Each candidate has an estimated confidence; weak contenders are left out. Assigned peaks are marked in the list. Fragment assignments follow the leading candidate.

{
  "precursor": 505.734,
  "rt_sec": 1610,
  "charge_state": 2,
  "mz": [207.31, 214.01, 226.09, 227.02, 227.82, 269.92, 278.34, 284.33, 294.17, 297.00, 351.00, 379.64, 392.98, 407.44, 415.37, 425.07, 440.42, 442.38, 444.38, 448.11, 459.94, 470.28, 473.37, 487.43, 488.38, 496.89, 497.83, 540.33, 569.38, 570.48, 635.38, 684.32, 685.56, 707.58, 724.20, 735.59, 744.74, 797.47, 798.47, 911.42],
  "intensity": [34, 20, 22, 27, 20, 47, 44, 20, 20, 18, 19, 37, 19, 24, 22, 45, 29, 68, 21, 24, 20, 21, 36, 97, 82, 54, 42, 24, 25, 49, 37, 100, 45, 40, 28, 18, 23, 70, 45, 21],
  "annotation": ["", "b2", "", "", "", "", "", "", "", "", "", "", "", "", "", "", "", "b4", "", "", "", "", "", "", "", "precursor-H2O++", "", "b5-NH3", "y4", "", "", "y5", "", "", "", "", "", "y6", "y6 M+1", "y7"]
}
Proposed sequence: VNLDDFC[+57.0215]K
Chance of being right: 95%
Modifications: carbamidomethylation on C7; Elemental formula: C43H67N11O15S; Calculated monoisotopic mass: 1009.4539 Da; Matched intensity: 29%; Backbone bonds with an ion: 4 of 7; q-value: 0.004; Organism: Acetobacterium wieringae; Observed mass: 1009.453 Da

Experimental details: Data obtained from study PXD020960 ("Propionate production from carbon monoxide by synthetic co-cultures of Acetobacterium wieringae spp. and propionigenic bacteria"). Species in the dataset: Acetobacterium wieringae and Anaerotignum neopropionicum DSM 3847. Recorded for this sample: strain: Acetobacterium wieringae strain JM + Anaerotignum neopropionicum DSM 3847; material: cell pellet; treatment: carbon monoxide with 20 mM acetate; medium: basal medium with 1 mM formate, 0.1 g/L yeast extract, 20 mM acetate, CO/N2/CO2 (50:30:20) headspace; time: day 15; extract: SDS lysate, in-gel trypsin digest; fraction: gel slice 1. Digestion of the proteins employed trypsin. Instrument used: LTQ Orbitrap. Fragmentation used: CID. Low-resolution MS/MS; allow 0.5 m/z on fragment masses.